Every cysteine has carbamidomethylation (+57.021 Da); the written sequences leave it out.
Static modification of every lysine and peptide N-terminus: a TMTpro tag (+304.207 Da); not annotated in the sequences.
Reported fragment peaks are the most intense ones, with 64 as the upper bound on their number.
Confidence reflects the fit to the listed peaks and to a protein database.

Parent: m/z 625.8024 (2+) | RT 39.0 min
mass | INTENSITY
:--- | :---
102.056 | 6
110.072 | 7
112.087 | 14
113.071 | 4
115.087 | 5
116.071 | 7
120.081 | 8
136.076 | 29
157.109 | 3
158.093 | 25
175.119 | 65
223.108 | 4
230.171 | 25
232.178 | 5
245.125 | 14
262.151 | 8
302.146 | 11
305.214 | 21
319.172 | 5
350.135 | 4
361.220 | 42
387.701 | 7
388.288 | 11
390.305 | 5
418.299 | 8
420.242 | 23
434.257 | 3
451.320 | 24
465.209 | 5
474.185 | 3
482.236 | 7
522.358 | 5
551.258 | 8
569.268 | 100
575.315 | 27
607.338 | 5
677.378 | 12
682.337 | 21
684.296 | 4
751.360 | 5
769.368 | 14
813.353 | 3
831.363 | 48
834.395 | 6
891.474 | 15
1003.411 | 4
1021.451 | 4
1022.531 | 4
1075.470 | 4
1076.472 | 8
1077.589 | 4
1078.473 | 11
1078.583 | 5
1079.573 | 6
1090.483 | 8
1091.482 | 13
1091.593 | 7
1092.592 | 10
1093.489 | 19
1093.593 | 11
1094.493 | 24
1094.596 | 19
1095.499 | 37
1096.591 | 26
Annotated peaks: 112.087 is immonium R-NH3, 120.081 is immonium F, 136.076 is immonium Y, 157.109 is y1-H2O, 158.093 is y1-NH3, 175.119 is y1, 245.125 is y2-NH3, 262.151 is y2, 302.146 is y3-NH3, 305.214 is intact tag, 319.172 is y3, 350.135 is int FN(+0.98)S, 420.242 is b1, 465.209 is y4-NH3, 482.236 is y4, 551.258 is y5-H2O, 569.268 is y5, 682.337 is b3, 684.296 is y6, 751.360 is b4-H2O, 769.368 is b4, 813.353 is y7-H2O, 831.363 is y7
Candidates, best first:
1) DFN(+0.98)SYGSR | 99%
Error: +0.2 ppm
Bonds covered: 7 of 7
Precursor neutral mass: 1249.590 Da
Order not shown by the fragments: none

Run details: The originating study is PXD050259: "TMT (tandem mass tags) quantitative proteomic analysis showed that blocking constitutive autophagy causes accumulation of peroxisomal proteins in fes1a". Sampled organism(s): Arabidopsis thaliana. The sample: material: seedlings; medium: MS solid medium. The enzyme used for digestion was trypsin. Mass spectrometer Q Exactive HF, fragmentation HCD.